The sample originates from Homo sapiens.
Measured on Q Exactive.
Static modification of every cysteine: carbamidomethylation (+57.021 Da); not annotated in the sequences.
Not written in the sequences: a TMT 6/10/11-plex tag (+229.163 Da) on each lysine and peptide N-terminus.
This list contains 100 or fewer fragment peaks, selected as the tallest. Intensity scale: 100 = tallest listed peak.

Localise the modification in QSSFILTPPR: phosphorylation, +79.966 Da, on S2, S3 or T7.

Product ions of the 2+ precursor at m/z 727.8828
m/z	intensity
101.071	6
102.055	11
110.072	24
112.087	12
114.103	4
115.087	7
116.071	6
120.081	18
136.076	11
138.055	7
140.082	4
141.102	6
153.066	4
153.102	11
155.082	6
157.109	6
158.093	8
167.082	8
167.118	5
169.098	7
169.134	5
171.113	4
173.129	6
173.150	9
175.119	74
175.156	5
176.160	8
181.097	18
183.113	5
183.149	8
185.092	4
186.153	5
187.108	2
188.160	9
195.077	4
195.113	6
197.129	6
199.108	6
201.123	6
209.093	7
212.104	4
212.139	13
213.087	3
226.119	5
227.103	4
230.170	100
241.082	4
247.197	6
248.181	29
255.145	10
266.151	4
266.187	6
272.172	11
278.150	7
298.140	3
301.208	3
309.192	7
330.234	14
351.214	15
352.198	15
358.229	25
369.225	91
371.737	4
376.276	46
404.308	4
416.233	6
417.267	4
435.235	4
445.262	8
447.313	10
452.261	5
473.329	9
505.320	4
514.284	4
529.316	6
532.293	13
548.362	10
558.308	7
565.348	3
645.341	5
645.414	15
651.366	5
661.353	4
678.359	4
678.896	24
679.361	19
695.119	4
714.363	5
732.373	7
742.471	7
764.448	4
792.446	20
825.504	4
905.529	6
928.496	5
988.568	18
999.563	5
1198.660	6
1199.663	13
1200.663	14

The site is T7, and the peptide is written QSSFILT[+79.9663]PPR. The observation of b3 at 532.293, b4 at 679.361 and b5 at 792.446 is consistent with T7 and inconsistent with S3. There is a fit between b3 at 532.293, b4 at 679.361 and b5 at 792.446 and T7, and none between b3 at 532.293, b4 at 679.361 and b5 at 792.446 and S2.

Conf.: 0.99
Assignments:
imm Q 101.07
imm R-17 112.09
imm F 120.08
y1-18 157.11
y1-17 158.09
y1 175.12
tag ion 230.17
y2-17 255.15
y2 272.17
a1 330.23
y3-18 351.21
y3-17 352.20
b1 358.23
y3 369.23
a2 417.27
b2 445.26
y4-98 452.26
b3-18 514.28
b3 532.29
y5-98 565.35
a4 651.37
b4-18 661.35
precursor-98^2+ 678.90
b4 679.36
a5 764.45
b5 792.45
y7-98 825.50
b6 905.53
b7-98 988.57
y9-98 999.56